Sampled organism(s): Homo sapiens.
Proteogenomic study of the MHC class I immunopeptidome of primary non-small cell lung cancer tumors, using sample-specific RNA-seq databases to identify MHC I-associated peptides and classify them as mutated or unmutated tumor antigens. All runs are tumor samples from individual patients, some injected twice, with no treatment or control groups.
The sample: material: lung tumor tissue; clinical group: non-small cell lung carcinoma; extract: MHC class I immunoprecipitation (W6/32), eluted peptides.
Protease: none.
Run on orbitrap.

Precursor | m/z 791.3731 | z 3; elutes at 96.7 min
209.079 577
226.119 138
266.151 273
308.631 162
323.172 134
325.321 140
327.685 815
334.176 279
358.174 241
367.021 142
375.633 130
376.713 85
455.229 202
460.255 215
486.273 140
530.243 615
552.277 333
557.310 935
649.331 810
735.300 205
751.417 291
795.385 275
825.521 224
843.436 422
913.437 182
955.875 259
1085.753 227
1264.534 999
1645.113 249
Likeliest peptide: MGMGVAGMPPFGMPPAPPPPPPQN (0.90)
Calculated monoisotopic mass: 2371.0986 Da
Backbone bonds with an ion: 7 of 23
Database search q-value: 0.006
Fragment annotation: 266.151 = internal PPA | 323.172 = internal PPQ | 358.174 = y3 | 455.229 = y4 | 460.255 = internal PPAPP | 486.273 = internal PPPPP | 530.243 = internal PPFGM | 552.277 = y5 | 557.310 = internal PPAPPP | 649.331 = y6 | 735.300 = b8 | 843.436 = y8 | 1264.534 = b13